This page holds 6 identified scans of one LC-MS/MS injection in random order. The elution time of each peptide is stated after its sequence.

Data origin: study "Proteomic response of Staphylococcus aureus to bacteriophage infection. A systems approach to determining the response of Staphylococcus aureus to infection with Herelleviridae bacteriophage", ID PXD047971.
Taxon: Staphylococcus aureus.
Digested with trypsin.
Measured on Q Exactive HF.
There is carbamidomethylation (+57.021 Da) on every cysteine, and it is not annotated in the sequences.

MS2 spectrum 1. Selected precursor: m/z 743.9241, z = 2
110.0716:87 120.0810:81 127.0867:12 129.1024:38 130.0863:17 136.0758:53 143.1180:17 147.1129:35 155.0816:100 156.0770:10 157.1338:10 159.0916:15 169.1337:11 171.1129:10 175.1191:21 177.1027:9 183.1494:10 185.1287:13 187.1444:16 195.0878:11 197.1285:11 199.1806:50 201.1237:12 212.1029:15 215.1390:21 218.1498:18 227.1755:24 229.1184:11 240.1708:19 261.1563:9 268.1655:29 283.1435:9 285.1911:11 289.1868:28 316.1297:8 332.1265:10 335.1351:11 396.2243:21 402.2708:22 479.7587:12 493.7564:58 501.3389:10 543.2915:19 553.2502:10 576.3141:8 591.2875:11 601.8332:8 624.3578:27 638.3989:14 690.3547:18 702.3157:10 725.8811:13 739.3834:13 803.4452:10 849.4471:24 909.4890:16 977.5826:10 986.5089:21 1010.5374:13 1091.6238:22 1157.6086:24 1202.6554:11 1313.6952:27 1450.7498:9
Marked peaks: 110.0716 is immonium H | 127.0867 is a2 | 129.1024 is y1-H2O | 130.0863 is y1-NH3 | 143.1180 is GI-CO internal | 147.1129 is y1 | 155.0816 is b2 | 157.1338 is IA-CO internal | 171.1129 is GI internal | 185.1287 is IA internal | 201.1237 is y2-NH3 | 212.1029 is GGP internal | 218.1498 is y2 | 240.1708 is a3 | 268.1655 is b3 | 289.1868 is y3 | 396.2243 is b4 | 402.2708 is y4 | 493.7564 is b10(2+) | 501.3389 is y5 | 543.2915 is b11(2+) | 576.3141 is PLEHV internal | 601.8332 is y12-NH3(2+) | 638.3989 is y6 | 849.4471 is b9 | 977.5826 is y9 | 986.5089 is b10 | 1091.6238 is y11 | 1202.6554 is y12-NH3
Likeliest peptide: PGIQGGPLEHVIAAK [secure]
Elution time: 92.1 minutes

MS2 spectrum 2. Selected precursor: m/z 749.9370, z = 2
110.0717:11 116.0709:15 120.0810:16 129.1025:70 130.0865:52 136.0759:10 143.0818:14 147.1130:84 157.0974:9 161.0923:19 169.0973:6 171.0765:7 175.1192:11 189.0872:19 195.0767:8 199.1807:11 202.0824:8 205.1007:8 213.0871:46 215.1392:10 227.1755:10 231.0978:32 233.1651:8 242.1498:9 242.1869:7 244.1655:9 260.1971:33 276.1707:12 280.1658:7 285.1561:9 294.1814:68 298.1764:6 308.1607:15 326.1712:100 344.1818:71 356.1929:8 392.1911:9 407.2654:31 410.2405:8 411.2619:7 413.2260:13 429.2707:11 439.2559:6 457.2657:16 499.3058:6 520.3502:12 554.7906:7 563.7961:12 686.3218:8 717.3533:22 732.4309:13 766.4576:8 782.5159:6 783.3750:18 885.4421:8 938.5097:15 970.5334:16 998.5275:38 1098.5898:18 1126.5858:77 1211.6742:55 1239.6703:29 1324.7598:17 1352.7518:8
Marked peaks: 129.1025 is y1-H2O | 130.0865 is y1-NH3 | 147.1130 is y1 | 161.0923 is a2 | 171.0765 is b2-H2O | 189.0872 is b2 | 242.1869 is y2-H2O | 260.1971 is y2 | 410.2405 is PALQ internal | 554.7906 is b11-H2O(2+) | 563.7961 is b11(2+) | 717.3533 is b7 | 782.5159 is y7 | 885.4421 is b9 | 970.5334 is a10 | 998.5275 is b10 | 1098.5898 is a11 | 1126.5858 is b11 | 1211.6742 is a12 | 1239.6703 is b12 | 1324.7598 is a13 | 1352.7518 is b13
Likeliest peptide: STGDTVRPALQIIK [secure]
Elution time: 65.3 minutes

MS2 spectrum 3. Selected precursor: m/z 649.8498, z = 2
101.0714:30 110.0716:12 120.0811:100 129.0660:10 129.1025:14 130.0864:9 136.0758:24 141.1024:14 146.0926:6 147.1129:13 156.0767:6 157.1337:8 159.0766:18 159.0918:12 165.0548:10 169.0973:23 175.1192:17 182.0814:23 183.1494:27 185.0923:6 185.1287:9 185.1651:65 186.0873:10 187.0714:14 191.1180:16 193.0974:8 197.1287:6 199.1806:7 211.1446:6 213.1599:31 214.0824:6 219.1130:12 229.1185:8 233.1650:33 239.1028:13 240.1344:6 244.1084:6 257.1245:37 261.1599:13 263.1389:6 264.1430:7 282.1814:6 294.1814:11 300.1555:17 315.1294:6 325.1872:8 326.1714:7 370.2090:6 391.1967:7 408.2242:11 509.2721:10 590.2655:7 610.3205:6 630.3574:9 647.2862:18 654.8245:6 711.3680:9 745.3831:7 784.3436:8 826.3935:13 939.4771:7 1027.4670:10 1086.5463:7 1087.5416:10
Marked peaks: 120.0811 is immonium F | 129.1025 is y1-H2O | 130.0864 is y1-NH3 | 147.1129 is y1 | 185.1651 is a2 | 213.1599 is b2 | 294.1814 is y2 | 391.1967 is y3-NH3 | 408.2242 is y3 | 509.2721 is y4 | 610.3205 is y5 | 711.3680 is y6 | 826.3935 is y7 | 939.4771 is y8 | 1086.5463 is y9
Likeliest peptide: VIFLDTTTNFK [secure]
Elution time: 84.4 minutes

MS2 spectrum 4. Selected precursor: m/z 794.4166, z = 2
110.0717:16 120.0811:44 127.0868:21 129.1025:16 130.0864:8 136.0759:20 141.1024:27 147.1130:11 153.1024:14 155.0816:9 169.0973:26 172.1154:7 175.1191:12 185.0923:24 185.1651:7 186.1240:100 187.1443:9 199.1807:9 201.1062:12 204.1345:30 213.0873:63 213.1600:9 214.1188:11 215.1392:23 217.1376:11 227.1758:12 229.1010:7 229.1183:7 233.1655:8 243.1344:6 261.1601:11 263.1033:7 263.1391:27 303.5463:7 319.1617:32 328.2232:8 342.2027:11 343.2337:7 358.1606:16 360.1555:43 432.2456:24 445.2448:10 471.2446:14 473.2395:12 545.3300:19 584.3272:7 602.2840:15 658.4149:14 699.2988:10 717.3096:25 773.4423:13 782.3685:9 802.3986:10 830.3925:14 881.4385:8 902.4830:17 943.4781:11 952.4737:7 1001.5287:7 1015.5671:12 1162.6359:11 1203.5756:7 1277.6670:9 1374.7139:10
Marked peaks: 120.0811 is immonium F | 129.1025 is y1-H2O | 130.0864 is y1-NH3 | 147.1130 is y1 | 186.1240 is a2 | 204.1345 is y2 | 214.1188 is b2 | 319.1617 is y3 | 342.2027 is DLL internal | 358.1606 is LED internal | 360.1555 is PDF internal | 432.2456 is y4 | 471.2446 is LEDL internal | 473.2395 is PDFL internal | 545.3300 is y5 | 602.2840 is PDFLE internal | 658.4149 is y6 | 717.3096 is PDFLED internal | 773.4423 is y7 | 902.4830 is y8 | 1015.5671 is y9 | 1162.6359 is y10 | 1277.6670 is y11 | 1374.7139 is y12
Likeliest peptide: NVPDFLEDLLIDGK [secure]
Elution time: 117.0 minutes

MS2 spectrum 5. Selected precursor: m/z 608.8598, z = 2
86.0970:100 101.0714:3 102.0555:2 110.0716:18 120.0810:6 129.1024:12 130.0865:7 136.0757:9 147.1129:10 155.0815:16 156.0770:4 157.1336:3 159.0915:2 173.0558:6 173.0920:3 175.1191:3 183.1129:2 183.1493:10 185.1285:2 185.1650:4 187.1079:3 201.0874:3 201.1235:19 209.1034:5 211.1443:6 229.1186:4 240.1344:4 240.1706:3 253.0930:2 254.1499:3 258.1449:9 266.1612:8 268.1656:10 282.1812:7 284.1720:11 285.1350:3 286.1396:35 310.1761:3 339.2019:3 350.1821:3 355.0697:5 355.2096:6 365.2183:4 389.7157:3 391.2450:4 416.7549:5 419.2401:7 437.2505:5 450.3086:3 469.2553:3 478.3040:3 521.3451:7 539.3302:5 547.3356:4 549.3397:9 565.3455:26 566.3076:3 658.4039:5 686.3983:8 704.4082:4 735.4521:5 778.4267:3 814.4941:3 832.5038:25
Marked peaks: 86.0970 is immonium L/I | 110.0716 is immonium H | 129.1024 is y1-H2O | 130.0865 is y1-NH3 | 147.1129 is y1 | 155.0815 is PG internal | 157.1336 is LA-CO internal | 173.0558 is b2 | 183.1493 is LP-CO internal | 185.1285 is LA internal | 201.1235 is DI-CO internal | 209.1034 is AH internal | 211.1443 is LP internal | 229.1186 is DI internal | 254.1499 is VPG internal | 258.1449 is a3 | 266.1612 is y2-H2O | 268.1656 is PGL internal | 282.1812 is PLA internal | 284.1720 is y2 | 286.1396 is b3 | 355.2096 is y3 | 365.2183 is PGLP internal | 416.7549 is y8(2+) | 419.2401 is PLAH internal | 478.3040 is PGLPL internal | 549.3397 is PGLPLA internal | 565.3455 is y5 | 735.4521 is y7 | 832.5038 is y8
Likeliest peptide: GDIVPGLPLAHK [probable]
Elution time: 85.1 minutes

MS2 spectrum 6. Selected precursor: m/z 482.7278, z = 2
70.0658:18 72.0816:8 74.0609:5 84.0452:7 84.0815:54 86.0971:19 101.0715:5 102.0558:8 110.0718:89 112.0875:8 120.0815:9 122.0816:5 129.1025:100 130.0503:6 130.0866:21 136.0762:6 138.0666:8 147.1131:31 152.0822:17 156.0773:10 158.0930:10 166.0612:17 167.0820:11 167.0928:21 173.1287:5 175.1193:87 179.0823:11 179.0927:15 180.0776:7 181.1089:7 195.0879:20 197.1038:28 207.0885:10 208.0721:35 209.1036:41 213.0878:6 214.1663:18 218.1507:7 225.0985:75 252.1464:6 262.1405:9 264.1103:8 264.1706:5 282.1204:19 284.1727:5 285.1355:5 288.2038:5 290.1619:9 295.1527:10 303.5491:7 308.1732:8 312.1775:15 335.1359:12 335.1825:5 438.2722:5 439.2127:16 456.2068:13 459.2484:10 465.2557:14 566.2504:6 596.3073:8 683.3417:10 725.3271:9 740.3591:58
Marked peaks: 110.0718 is immonium H | 112.0875 is immonium R-NH3 | 120.0815 is immonium F | 158.0930 is y1-NH3 | 167.0928 is HG-CO internal | 175.1193 is y1 | 195.0879 is HG internal | 197.1038 is a2 | 207.0885 is b2-H2O | 225.0985 is b2 | 264.1103 is b3-H2O | 282.1204 is b3 | 285.1355 is HF internal | 295.1527 is y2-NH3 | 312.1775 is y2 | 439.2127 is y7(2+) | 459.2484 is y3 | 596.3073 is y4 | 683.3417 is y5 | 740.3591 is y6
Likeliest peptide: SHGSHFHR [secure]
Elution time: 27.7 minutes